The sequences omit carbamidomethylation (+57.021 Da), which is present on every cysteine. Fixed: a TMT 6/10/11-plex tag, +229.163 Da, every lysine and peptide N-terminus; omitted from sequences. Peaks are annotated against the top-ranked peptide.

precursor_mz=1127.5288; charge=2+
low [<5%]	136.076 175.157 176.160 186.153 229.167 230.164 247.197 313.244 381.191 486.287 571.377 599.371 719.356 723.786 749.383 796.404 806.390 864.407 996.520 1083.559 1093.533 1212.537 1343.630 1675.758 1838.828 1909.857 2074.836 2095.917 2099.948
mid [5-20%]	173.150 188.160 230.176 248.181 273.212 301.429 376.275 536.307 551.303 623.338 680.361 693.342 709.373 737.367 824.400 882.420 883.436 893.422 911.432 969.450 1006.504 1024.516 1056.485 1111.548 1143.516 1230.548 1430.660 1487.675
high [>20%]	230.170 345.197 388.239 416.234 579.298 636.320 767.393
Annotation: 136.08 (imm(Y)), 230.17 (cleaved tag), 345.20 (b1), 376.28 (y1), 388.24 (a2), 416.23 (b2), 536.31 (y2), 551.30 (a3), 579.30 (b3), 623.34 (y3), 636.32 (b4), 680.36 (y4), 709.37 (a5), 719.36 (b5-H2O), 737.37 (b5), 749.38 (y5-H2O), 767.39 (y5), 796.40 (a6), 806.39 (b6-H2O), 824.40 (b6), 864.41 (y6-H2O), 882.42 (y6), 883.44 (a7), 893.42 (b7-H2O), 911.43 (b7), 969.45 (y7), 996.52 (a8), 1006.50 (b8-H2O), 1024.52 (b8), 1056.49 (y8), 1083.56 (a9), 1093.53 (b9-H2O), 1111.55 (b9), 1143.52 (y9), 1212.54 (y10-H2O), 1230.55 (y10), 1343.63 (y11), 1430.66 (y12), 1487.68 (b13), 1675.76 (y15), 1838.83 (y16), 1909.86 (y17)
Proposed peptide: DAYGTSSLSSSSN[Deamidated]SGSCK
Assignment confidence: high, 99%
Modifications: deamidation on N13
Theoretical neutral mass: 2253.0473 Da
Error: -1.9 ppm
Bonds covered: 17 of 17
Species: Mus musculus
Measured neutral mass: 2253.043 Da
Stretches of unproven order: none

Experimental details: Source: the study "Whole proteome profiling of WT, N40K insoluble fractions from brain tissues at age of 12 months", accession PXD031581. Origin (species): Mus musculus. The proteins underwent trypsin digestion. Run on Q Exactive HF, fragmented with HCD.